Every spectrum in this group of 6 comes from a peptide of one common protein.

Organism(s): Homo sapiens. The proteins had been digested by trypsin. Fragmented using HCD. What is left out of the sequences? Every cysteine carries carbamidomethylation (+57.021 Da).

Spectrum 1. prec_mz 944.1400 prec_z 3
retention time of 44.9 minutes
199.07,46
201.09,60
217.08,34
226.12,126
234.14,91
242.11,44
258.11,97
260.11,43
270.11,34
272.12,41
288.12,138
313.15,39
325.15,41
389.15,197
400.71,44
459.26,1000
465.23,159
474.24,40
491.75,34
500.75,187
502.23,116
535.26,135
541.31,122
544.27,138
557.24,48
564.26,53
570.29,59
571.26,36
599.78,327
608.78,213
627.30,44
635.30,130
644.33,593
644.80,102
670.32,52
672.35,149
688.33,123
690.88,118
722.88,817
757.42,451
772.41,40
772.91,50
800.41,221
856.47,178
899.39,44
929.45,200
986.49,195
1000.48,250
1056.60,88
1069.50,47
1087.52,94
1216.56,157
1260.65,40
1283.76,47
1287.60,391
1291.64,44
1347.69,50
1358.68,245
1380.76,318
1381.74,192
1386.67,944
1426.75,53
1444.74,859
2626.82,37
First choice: IRAEAMQEASEAVPSGM(ox)LSVLGQPQSK
Confidence: firm, 99%
Ions assigned: y2 (234.14), y4 (459.26), y6 (644.33), y7 (757.42), y10 (1056.60), y12 (1260.65), y13 (1347.69), y14 (1444.74), y14++ (722.88), y15++ (772.41), b5 (541.31), b6 (672.35), b7 (800.41), b7++ (400.71), b8 (929.45), b8++ (465.23), b9 (1000.48), b9++ (500.75), b10 (1087.52), b10++ (544.27), b11 (1216.56), b11++ (608.78), b12 (1287.60), b13 (1386.67), y5-NH3 (570.29), y6-NH3 (627.30), y14-CH4SO++ (690.88), b10-H2O (1069.50), b10-H2O++ (535.26), b11-H2O++ (599.78), b12-H2O++ (635.30), int SE-H2O (199.07), int AE (201.09), int SE (217.08), int QP (226.12), int PSG (242.11), int QE (258.11), int MQ (260.11), int EAS-H2O (270.11), int AEA (272.12), int EAS (288.12), int PQS (313.15), int MQE (389.15), int PSGM(ox)L (502.23), y15++ 13C (772.91)

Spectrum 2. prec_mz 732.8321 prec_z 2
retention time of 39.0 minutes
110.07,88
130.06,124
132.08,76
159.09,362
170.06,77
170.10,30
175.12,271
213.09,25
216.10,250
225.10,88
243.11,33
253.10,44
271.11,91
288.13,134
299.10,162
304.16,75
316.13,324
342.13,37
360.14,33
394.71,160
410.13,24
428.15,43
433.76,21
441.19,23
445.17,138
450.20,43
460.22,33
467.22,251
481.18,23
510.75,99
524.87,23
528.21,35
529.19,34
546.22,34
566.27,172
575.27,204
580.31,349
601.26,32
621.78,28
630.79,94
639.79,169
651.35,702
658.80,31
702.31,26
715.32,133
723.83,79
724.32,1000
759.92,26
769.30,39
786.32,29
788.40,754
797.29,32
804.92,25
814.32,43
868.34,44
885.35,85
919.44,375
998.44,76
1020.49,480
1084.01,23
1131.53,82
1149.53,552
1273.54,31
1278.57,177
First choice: WEQ(deam)TMHAIYER
Confidence: firm, 99%
Ions assigned: y1 (175.12), y2 (304.16), y3 (467.22), y4 (580.31), y5 (651.35), y6 (788.40), y6++ (394.71), y7 (919.44), y7++ (460.22), y8 (1020.49), y8++ (510.75), y9 (1149.53), y9++ (575.27), y10 (1278.57), y10++ (639.79), b2 (316.13), b3 (445.17), b4 (546.22), b6 (814.32), b7 (885.35), b8 (998.44), y3-NH3 (450.20), y9-H2O (1131.53), y9-H2O++ (566.27), y10-H2O++ (630.79), b3-NH3 (428.15), b4-H2O (528.21), b4-NH3 (529.19), b6-NH3 (797.29), b7-NH3 (868.34), a2 (288.13), a6 (786.32), prec-H2O++ (723.83), prec-NH3++ (724.32), int EQ(deam)T-H2O (342.13), int EQ(deam)T (360.14), Imm-H (110.07), Imm-W (159.09)

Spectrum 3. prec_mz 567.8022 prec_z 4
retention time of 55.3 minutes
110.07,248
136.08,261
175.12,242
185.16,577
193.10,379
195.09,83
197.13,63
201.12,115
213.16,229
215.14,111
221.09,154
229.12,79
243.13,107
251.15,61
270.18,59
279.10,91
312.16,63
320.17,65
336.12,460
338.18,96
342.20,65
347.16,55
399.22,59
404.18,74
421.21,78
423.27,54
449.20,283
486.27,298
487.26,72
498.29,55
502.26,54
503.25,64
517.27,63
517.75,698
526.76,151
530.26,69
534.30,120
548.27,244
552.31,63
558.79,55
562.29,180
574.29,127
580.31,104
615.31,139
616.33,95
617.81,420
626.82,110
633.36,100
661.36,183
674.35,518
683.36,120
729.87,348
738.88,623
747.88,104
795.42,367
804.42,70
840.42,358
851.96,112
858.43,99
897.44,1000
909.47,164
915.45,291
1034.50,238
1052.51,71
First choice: VLGYDLLELSLHGPQETLDR
Confidence: firm, 99%
Ions assigned: y1 (175.12), y7 (858.43), y8 (915.45), y9 (1052.51), y9++ (526.76), y11++ (626.82), y12++ (683.36), y13++ (747.88), y14++ (804.42), b2 (213.16), b3 (270.18), b5 (548.27), b6 (661.36), y4-H2O (486.27), y5-H2O (615.31), y7-H2O (840.42), y7-NH3++ (421.21), y8-H2O (897.44), y9-H2O (1034.50), y9-H2O++ (517.75), y10-H2O++ (574.29), y11-H2O++ (617.81), y12-H2O++ (674.35), y13-H2O++ (738.88), y14-H2O++ (795.42), y15-H2O++ (851.96), y16-H2O++ (909.47), b5-H2O (530.26), a2 (185.16), a6 (633.36), int GY-CO (193.10), int HG (195.09), int TL-H2O (197.13), int LS (201.12), int TL (215.14), int GY (221.09), int DL (229.12), int LE (243.13), int LH (251.15), int YD (279.10), int SLH-H2O (320.17), int GYD (336.12), int SLH (338.18), int DLL (342.20), int LGYD (449.20), Imm-H (110.07), Imm-Y (136.08)

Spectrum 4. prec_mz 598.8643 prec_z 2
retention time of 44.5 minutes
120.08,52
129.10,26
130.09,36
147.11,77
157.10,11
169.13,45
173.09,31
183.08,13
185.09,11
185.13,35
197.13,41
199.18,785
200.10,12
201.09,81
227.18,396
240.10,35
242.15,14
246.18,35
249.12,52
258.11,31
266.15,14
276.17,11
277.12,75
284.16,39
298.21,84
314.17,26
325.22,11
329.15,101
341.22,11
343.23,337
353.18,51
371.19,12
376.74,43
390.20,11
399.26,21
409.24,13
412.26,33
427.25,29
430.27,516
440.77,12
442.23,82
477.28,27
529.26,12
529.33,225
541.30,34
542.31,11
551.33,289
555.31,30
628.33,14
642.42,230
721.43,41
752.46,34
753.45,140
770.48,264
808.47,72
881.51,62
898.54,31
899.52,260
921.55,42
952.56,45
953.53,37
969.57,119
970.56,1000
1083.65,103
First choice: LLAQ(deam)QLVSPVK
Confidence: firm, 99%
Ions assigned: y1 (147.11), y2 (246.18), y3 (343.23), y4 (430.27), y5 (529.33), y6 (642.42), y7 (770.48), y8 (899.52), y9 (970.56), y10 (1083.65), b2 (227.18), b3 (298.21), b4 (427.25), b5 (555.31), y1-H2O (129.10), y1-NH3 (130.09), y3-H2O (325.22), y4-H2O (412.26), y7-H2O (752.46), y7-NH3 (753.45), y7-H2O++ (376.74), y8-H2O (881.51), y9-NH3 (953.53), b4-H2O (409.24), a2 (199.18), a4 (399.26), int SP-CO (157.10), int PV-CO (169.13), int AQ(deam)-CO (173.09), int SP (185.09), int LA (185.13), int PV (197.13), int AQ(deam) (201.09), int QL (242.15), int Q(deam)Q (258.11), int VSP-H2O (266.15), int VSP (284.16), int LAQ(deam) (314.17), int AQ(deam)Q (329.15), int QLV (341.22), int Q(deam)QL (371.19), int LAQ(deam)Q (442.23)

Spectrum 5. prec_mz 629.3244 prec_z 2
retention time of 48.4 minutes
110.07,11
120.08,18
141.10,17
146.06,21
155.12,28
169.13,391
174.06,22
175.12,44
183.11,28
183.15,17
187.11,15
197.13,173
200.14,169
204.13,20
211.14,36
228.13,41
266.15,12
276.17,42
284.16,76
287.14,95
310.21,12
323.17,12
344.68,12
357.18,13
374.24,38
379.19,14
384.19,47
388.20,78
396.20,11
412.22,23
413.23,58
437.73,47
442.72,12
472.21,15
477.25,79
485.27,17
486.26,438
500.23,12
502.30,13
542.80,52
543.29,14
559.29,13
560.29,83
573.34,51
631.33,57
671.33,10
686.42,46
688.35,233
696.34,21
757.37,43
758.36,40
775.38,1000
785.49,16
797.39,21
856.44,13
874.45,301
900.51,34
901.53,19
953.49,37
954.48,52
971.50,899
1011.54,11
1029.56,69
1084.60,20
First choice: (ac)-MLPVSGAFHTR
Confidence: firm, 99%
Ions assigned: y1 (175.12), y2 (276.17), y3 (413.23), y4 (560.29), y5 (631.33), y6 (688.35), y6++ (344.68), y7 (775.38), y7++ (388.20), y8 (874.45), y8++ (437.73), y9 (971.50), y9++ (486.26), y10 (1084.60), y10++ (542.80), b1 (174.06), b2 (287.14), b3 (384.19), y3-NH3 (396.20), y6-NH3 (671.33), y7-H2O (757.37), y7-NH3 (758.36), y7-H2O++ (379.19), y8-H2O (856.44), y9-H2O (953.49), y9-NH3 (954.48), y9-H2O++ (477.25), a1 (146.06), int PV-CO (169.13), int LP-CO (183.15), int VS (187.11), int PV (197.13), int LP (211.14), int PVS-H2O (266.15), int PVS (284.16), int LPV (310.21), int PVSGA (412.22), int PVSGAF (559.29), Imm-H (110.07), Imm-F (120.08)

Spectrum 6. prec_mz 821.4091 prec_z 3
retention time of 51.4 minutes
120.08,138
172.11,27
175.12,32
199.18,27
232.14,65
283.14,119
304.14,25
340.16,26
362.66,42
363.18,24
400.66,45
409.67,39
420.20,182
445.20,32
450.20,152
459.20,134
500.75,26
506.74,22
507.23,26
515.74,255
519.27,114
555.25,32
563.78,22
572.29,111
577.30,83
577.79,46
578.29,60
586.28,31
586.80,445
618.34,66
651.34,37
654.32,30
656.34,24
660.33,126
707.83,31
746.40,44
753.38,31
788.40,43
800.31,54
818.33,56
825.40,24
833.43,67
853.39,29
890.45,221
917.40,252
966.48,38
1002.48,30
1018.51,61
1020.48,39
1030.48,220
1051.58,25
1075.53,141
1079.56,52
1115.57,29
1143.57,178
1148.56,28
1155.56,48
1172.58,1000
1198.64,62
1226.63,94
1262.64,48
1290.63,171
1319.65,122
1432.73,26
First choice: RMPGQ(deam)CSVLLFPGQGSQVVGMGR
Confidence: firm, 99%
Ions assigned: y1 (175.12), y2 (232.14), y3 (363.18), y4 (420.20), y5 (519.27), y6 (618.34), y7 (746.40), y8 (833.43), y9 (890.45), y10 (1018.51), y11 (1075.53), y12 (1172.58), y12++ (586.80), y13 (1319.65), y13++ (660.33), y14 (1432.73), b7 (818.33), b7++ (409.67), b8 (917.40), b8++ (459.20), b9 (1030.48), b9++ (515.74), b10 (1143.57), b10++ (572.29), b11 (1290.63), y10-H2O++ (500.75), y12-NH3 (1155.56), y12-H2O++ (577.79), y12-NH3++ (578.29), y19-NH3++ (1002.48), b7-H2O (800.31), b7-H2O++ (400.66), b8-H2O++ (450.20), b9-NH3++ (507.23), a10 (1115.57), a11 (1262.64), int PGQ (283.14), int PGQG (340.16), int PGQGSQ (555.25), Imm-F (120.08)

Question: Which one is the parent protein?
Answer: Malonyl-CoA-acyl carrier protein transacylase, mitochondrial (MCAT, Q8IVS2).

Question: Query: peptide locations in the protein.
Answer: RMPGQCSVLLFPGQGSQVVGMGR (57-79), VLGYDLLELSLHGPQETLDR (97-116), IRAEAMQEASEAVPSGMLSVLGQPQSK (177-203), MLPVSGAFHTR (262-272), LLAQQLVSPVK (315-325), WEQTMHAIYER (326-336).

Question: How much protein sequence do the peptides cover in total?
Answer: covered=103; length=390 residues; coverage=26%